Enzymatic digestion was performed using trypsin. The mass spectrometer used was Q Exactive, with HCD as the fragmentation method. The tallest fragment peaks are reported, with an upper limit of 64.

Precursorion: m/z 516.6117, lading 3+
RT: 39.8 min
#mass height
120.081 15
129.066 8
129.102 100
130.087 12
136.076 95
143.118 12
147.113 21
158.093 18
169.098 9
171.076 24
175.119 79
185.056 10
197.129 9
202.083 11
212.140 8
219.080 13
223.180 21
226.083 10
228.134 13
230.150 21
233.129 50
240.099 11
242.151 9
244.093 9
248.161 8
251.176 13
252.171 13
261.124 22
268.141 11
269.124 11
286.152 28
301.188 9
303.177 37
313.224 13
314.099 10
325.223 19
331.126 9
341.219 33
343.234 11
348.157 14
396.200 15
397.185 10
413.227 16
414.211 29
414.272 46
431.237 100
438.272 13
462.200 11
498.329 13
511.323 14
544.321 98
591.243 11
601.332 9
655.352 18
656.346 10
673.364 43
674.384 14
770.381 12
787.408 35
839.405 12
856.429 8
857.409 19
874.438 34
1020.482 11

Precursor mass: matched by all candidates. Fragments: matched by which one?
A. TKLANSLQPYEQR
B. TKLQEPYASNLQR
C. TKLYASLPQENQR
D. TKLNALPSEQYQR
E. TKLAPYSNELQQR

It is E, TKLAPYSNELQQR. Series b and y, matched ions: 5 for A, 4 for B, 4 for C, 4 for D and 12 for E.

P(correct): 0.98
Matched peaks:
136.076 → imm. Y
158.093 → y1-NH3+
169.098 → int(AP)
175.119 → y1+
202.083 → int(SN)
212.140 → b2-H2O+
226.083 → int(NE-H2O)
230.150 → b2+
233.129 → int(PY-CO)
242.151 → int(LQ)
244.093 → int(NE)
261.124 → int(PY)
286.152 → y2-NH3+
303.177 → y2+
313.224 → int(KLA)
325.223 → b3-H2O+
331.126 → int(SNE)
343.234 → b3+
348.157 → int(PYS)
413.227 → y3-H2O+
414.211 → y3-NH3+
414.272 → b4+
431.237 → y3+
462.200 → int(PYSN)
511.323 → b5+
544.321 → y4+
591.243 → int(PYSNE)
655.352 → y5-H2O+
673.364 → y5+
674.384 → b6+
770.381 → y6-NH3+
787.408 → y6+
856.429 → y7-H2O+
857.409 → y7-NH3+
874.438 → y7+
1020.482 → y8-NH3+